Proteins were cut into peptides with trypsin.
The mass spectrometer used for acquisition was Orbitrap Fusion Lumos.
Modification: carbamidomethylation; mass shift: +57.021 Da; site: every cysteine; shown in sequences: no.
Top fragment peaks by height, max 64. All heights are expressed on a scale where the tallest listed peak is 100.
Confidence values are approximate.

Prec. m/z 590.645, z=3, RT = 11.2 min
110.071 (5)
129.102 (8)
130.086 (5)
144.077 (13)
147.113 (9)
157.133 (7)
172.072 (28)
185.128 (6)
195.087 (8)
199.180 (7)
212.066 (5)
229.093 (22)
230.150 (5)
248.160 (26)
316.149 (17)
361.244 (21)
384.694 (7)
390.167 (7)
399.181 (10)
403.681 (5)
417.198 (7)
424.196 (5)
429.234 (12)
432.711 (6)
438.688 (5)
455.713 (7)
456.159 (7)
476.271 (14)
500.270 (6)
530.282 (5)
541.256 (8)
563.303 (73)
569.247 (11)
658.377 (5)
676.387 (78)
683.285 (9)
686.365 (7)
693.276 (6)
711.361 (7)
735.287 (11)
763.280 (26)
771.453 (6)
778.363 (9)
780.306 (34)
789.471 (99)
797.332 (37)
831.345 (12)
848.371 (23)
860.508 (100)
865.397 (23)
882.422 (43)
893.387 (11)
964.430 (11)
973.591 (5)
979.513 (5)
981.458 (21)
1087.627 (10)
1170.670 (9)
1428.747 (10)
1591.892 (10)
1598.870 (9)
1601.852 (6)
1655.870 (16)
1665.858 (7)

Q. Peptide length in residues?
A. The peptide is 17 residues long.

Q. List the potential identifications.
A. NGGLGHM(+15.99)NIALLSDLTK 0.99

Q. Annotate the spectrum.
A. 110.071 (Imm-H); 129.102 (y1-18); 130.086 (y1-17); 144.077 (a2); 147.113 (y1); 157.133 (internal IA-28); 172.072 (b2); 185.128 (internal IA); 195.087 (internal GH); 212.066 (b3-17); 229.093 (b3); 230.150 (y2-18); 248.160 (y2); 316.149 (internal LSD); 361.244 (y3); 390.167 (b8-18^2); 417.198 (internal SDLT); 429.234 (internal LLSD); 455.713 (b9^2); 476.271 (y4); 563.303 (y5); 658.377 (y6-18); 676.387 (y6); 683.285 (b7); 686.365 (y12^2); 771.453 (y7-18); 780.306 (b8-17); 789.471 (y7); 797.332 (b8); 860.508 (y8); 893.387 (b9-17); 964.430 (b10-17); 973.591 (y9); 981.458 (b10); 1087.627 (y10); 1170.670 (y11-64); 1428.747 (y13); 1655.870 (y16)